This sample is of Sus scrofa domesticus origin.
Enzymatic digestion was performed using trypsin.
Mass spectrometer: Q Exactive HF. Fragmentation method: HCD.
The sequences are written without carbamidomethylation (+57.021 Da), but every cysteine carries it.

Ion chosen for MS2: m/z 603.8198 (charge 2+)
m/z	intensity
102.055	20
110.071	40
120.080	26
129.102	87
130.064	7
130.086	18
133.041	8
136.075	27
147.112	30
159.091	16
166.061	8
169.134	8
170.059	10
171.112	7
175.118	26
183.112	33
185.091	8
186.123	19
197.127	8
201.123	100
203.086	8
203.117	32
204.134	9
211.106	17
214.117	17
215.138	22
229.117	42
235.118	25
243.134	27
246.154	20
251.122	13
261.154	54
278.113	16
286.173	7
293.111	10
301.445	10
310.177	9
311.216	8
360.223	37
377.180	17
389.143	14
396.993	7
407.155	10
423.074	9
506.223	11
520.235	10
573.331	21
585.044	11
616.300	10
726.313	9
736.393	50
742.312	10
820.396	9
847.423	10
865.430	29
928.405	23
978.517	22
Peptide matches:
1) EVLEYNVVGGK - 99%
Chemical formula: C54H87N13O18
Theoretical neutral mass: 1205.6292 Da
Cleavages seen: 8 of 10
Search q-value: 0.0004
Precursor neutral mass: 1205.625 Da
Fragment matches:
- 147.11: y1+
- 204.13: y2+
- 261.15: y3+
- 360.22: y4+
- 573.33: y6+
- 736.39: y7+
- 865.43: y8+
- 978.52: y9+
- 229.12: b2+
- 847.42: b7+
- 129.10: y1-H2O+
- 130.09: y1-NH3+
- 186.12: y2-H2O+
- 211.11: b2-H2O+
- 616.30: b5-H2O+
- 102.06: a1+
- 201.12: a2+
- 214.12: internal NV
- 215.14: internal LE-CO
- 243.13: internal LE
- 278.11: internal YN
- 293.11: internal EY
- 377.18: internal YNV
- 389.14: internal EYN-H2O
- 407.16: internal EYN
- 506.22: internal EYNV
- 520.24: internal LEYN
- 136.08: imm(Y)